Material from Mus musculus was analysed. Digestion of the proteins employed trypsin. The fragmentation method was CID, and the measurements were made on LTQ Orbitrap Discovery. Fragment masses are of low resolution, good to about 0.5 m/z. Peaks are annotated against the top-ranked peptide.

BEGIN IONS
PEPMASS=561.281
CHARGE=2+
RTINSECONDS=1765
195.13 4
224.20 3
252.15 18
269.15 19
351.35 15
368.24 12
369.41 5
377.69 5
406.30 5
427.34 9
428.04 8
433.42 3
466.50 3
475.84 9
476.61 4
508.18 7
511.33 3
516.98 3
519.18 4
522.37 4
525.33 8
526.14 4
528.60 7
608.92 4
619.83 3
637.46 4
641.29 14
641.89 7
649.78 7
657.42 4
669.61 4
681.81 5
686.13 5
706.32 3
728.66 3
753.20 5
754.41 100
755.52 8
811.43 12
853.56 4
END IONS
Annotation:
657.42	y5
754.41	y6 +P
377.69	y6²⁺
853.56	y7 +V
427.34	y7²⁺
475.84	y8²⁺ +P
269.15	b2 +[Carbamidomethyl]-NP
368.24	b3 +V
511.33	y4-H2O
252.15	b2-NH3
351.35	y3-H2O or b3-NH3
755.52	y6 13C
Candidates: {"[Carbamidomethyl]-NPVPQC[Carbamidomethyl]PPR": "probable, 85%", "other": "unlikely, 15%"}
Mods: carbamidomethylation on the N-terminus and carbamidomethylation on C6; Elemental formula: C47H76N16O14S; Theoretical neutral mass: 1120.5448 Da; Explained intensity: 58%; Source protein: Ryanodine receptor 2 (Ryr2, E9Q401); Location: 1578-1586; Taxon: Mus musculus; Neutral mass: 1120.547 Da; Residues the ladder does not order: Q5-R9